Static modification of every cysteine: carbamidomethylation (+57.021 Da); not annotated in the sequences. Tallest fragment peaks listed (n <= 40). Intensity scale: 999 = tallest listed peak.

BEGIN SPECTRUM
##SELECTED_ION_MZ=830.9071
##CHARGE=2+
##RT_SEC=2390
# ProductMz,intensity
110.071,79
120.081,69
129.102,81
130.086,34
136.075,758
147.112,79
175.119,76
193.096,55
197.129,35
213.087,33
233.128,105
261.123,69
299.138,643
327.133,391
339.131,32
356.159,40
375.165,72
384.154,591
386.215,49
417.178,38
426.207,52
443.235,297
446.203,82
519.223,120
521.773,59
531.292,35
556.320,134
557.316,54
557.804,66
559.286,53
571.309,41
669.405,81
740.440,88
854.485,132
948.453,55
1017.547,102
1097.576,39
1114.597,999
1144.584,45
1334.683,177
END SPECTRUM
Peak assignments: y1+ +R = 175.119; y3+ +PN = 386.215; y4+ +G = 443.235; y5+ +I = 556.320; y6+ +L = 669.405; y7+ +A = 740.440; y8+ +N = 854.485; y9+ +Y = 1017.547; y10+ +P = 1114.597; y10++ = 557.804; y12+ +GY = 1334.683; b2+ +YY = 327.133; b3+ +G = 384.154; y4-NH3+ = 426.207; y10-NH3+ = 1097.576; a2+ = 299.138; a3+ = 356.159; int. YP-CO = 233.128; int. YP = 261.123; int. PYN = 375.165; int. PYNA = 446.203; int. PYNAL = 559.286; Y immonium = 136.075
Ranked matches:
1) YYGYPYNALIGPNR (99%)
Modifications: none | Molecular formula: C79H109N19O21 | Monoisotopic mass: 1659.8045 Da | From protein: RNA-binding protein 47 (RBM47, A0AV96) | Species: Homo sapiens | Measured neutral mass: 1659.800 Da | Stretches of unproven order: P12-N13

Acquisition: Sample origin: Homo sapiens. Sample details: run type: fraction series; strain: MHCC97H; material: cells; health: hepatocellular carcinoma; method: Q Exactive, data-dependent LC-MS/MS. Note that fragmentation was by HCD.